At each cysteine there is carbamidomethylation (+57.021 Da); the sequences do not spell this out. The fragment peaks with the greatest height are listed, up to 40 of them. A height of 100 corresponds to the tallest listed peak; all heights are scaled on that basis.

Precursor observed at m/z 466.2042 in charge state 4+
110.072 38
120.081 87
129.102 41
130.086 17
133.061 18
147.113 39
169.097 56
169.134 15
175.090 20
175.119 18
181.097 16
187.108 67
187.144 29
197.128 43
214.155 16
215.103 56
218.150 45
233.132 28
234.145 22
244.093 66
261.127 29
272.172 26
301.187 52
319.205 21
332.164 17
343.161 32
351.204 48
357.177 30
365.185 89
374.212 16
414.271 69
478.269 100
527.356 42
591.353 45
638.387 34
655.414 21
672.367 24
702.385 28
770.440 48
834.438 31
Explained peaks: imm. H = 110.072, imm. F = 120.081, y1-H2O = 129.102, y1-NH3 = 130.086, y1 = 147.113, a2 = 175.090, y2-NH3 = 187.108
Top candidate: MAFSGDGEHLCTGGHTGK
Probability correct: 60%
Close rivals: none in contention
Precursor neutral mass: 1860.788 Da

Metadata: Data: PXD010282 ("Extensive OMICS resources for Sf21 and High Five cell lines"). Species in the dataset: Spodoptera frugiperda and Trichoplusia ni. Proteins were digested with trypsin. Processing: isotope clusters collapsed and converted to charge 1; other peaks left as measured.